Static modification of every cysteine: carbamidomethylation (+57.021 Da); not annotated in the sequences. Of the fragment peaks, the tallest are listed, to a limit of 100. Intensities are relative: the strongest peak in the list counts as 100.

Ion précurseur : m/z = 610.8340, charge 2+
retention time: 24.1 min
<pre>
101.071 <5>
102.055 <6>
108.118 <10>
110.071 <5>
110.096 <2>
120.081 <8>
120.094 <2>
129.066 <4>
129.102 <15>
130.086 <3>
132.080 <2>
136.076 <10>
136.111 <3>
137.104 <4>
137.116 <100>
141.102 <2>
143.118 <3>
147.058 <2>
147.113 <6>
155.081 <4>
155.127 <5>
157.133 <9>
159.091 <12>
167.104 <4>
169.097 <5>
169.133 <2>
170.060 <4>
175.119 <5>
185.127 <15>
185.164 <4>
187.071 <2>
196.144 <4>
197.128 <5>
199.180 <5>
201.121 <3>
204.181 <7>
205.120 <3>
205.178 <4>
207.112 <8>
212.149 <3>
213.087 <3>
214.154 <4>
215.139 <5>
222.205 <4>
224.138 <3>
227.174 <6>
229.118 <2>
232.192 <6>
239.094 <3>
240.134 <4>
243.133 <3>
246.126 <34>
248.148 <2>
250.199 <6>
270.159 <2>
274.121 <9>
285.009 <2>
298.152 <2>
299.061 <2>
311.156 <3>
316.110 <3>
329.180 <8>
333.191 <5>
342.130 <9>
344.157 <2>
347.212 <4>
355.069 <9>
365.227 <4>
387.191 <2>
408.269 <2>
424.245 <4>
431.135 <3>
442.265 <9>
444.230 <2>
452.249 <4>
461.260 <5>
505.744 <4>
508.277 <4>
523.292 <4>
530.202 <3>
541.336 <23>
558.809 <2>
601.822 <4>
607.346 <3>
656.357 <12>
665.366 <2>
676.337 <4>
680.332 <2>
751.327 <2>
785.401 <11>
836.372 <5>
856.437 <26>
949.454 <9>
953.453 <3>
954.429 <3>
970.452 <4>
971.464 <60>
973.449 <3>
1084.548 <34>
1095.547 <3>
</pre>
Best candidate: K(+8.01)LDAEDVIGSR(+10.01)
Certainty: confident
Competing matches: none close
Mods: a heavy SILAC label on K1 and a heavy SILAC label on R11
Chemical formula: C38[13C]12H87N9[15N]6O19
Monoisotopic mass: 1219.6527 Da
Precursor mass error: +0.6 ppm
Share of listed intensity explained: 34%
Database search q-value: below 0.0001
From protein: Proliferation marker protein Ki-67 (MKI67, P46013)
Location: 2892-2902
Organism: Homo sapiens
Measured neutral mass: 1219.653 Da
Annotated peaks: {"102.055": "E immonium", "185.127": "y1", "222.205": "a2", "232.192": "b2-H2O", "250.199": "b2", "316.110": "DAE internal", "329.180": "y3", "347.212": "b3-H2O", "365.227": "b3", "442.265": "y4", "541.336": "y5", "601.822": "prec-H2O^2", "656.357": "y6", "680.332": "b6", "785.401": "y7", "856.437": "y8", "953.453": "y9-H2O", "954.429": "y9-NH3", "971.464": "y9", "1084.548": "y10"}

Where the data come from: Sample organism: Homo sapiens. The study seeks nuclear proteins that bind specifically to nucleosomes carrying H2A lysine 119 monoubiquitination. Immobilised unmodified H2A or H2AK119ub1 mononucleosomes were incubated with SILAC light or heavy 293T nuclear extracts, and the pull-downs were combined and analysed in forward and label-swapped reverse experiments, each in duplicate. Experimental condition: strain: HEK293T; material: nuclear extract pull-down; extract: mononucleosome pull-down, in-gel digest; bait: H2AK119ub1 mononucleosome and unmodified H2A mononucleosome mixed. Digestion enzyme: trypsin. Spectra were acquired by HCD fragmentation; the instrument was Q Exactive.